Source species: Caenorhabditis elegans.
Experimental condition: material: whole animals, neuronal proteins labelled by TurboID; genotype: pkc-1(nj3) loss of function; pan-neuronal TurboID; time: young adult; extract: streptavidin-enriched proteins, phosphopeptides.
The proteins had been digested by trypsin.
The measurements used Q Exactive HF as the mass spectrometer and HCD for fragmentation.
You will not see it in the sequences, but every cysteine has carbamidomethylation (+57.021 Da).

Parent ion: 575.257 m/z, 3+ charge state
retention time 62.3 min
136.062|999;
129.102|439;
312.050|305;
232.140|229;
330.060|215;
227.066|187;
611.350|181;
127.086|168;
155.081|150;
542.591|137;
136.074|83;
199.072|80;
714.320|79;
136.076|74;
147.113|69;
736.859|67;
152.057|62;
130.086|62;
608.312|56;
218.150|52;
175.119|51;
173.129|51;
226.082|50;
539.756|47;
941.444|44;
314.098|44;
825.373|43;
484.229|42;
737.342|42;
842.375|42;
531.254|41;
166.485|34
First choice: GPNS(+79.97)PIHVQTEHDGR
ID confidence: 0.99
Could also be: nothing close
Mods: phosphorylation on S4; Source protein: SHSP domain-containing protein (hsp-43, B0M0L8); Location: 223-237; Taxon: Caenorhabditis elegans; Measured neutral mass: 1722.749 Da
Explained peaks: 175.119 = y1, 232.140 = y2, 484.229 = y4, 714.320 = y6, 842.375 = y7, 941.444 = y8, 539.756 = y9++, 155.081 = b2, 127.086 = a2